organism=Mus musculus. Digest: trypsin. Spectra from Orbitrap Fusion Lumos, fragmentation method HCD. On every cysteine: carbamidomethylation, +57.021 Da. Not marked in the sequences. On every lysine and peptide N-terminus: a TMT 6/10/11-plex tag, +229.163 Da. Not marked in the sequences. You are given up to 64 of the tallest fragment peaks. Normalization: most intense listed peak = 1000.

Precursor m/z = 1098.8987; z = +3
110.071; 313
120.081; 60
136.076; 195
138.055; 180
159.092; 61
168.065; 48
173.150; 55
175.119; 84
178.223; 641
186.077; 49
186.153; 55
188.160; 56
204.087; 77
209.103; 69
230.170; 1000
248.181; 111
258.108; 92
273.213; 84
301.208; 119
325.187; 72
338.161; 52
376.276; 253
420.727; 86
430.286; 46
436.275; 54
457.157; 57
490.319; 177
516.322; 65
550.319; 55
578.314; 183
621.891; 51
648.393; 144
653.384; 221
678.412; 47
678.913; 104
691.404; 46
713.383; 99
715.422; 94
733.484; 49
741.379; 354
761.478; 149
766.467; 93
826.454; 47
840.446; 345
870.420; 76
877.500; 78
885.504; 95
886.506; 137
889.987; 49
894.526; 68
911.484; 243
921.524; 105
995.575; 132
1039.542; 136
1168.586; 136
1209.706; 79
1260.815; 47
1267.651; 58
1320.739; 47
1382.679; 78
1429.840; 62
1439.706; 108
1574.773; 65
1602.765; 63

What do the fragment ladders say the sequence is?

Precursor at m/z 1098.8987 and 3+, hence neutral mass 3293.674 Da.

We read the y series from the C-terminus, starting from water plus a proton (19.018):
y1 376.276: +357.258 = K(+229.16)
y2 490.319: +114.043 = N
y3 653.384: +163.065 = Y
y4 766.467: +113.083 = L/I
y5 894.526: +128.059 = Q
y6 995.575: +101.049 = T
y8 1209.706: +214.131 = a gap that may be L/I + T (this step gives no order)
Interval from the last y ion to the full peptide (MH+): 2084.98 = a stretch that the mass alone does not identify

We read the b series from the N-terminus, starting from a proton (1.007):
b1 301.208: +300.201 = A with the terminal +229.16
b3 578.314: +277.106 = a gap that may be N + Y (this step gives no order)
b4 741.379: +163.065 = Y
b5 840.446: +99.067 = V
b6 911.484: +71.038 = A
b7 1039.542: +128.058 = Q
b8 1168.586: +129.044 = E
b9 1267.651: +99.065 = V
b10 1382.679: +115.028 = D
b11 1439.706: +57.027 = G
b12 1602.765: +163.059 = Y

The complement of y 1209.706 lies 483.22 from b 1602.765: a stretch that the mass alone does not identify

So far the sequence reads A<277.106>YVAQEVDGY<483.22><214.131>TQLYNK, with masses in place of the unread parts. I and L are not distinguished.

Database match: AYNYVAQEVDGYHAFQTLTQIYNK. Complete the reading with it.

277.106: YN, 277.106 by calculation
483.22: HAFQ, 483.223 by calculation
214.131: TL, 214.132 by calculation
Its calculated mass is 3293.676 Da, and the precursor gives 3293.674.

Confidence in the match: 99%
Peak assignments: immonium H = 110.071; immonium F = 120.081; immonium Y = 136.076; int HA = 209.103; tag ion = 230.170; int QE = 258.108; a1 = 273.213; b1 = 301.208; y1 = 376.276; a2 = 436.275; y2 = 490.319; a3 = 550.319; b3 = 578.314; y3 = 653.384; a4 = 713.383; b4 = 741.379; y4 = 766.467; b5 = 840.446; b13++ = 870.420; y5-NH3 = 877.500; y5 = 894.526; b6 = 911.484; y6 = 995.575; b7 = 1039.542; b8 = 1168.586; y8 = 1209.706; b9 = 1267.651; y9-NH3 = 1320.739; b10 = 1382.679; b11 = 1439.706; a12 = 1574.773; b12 = 1602.765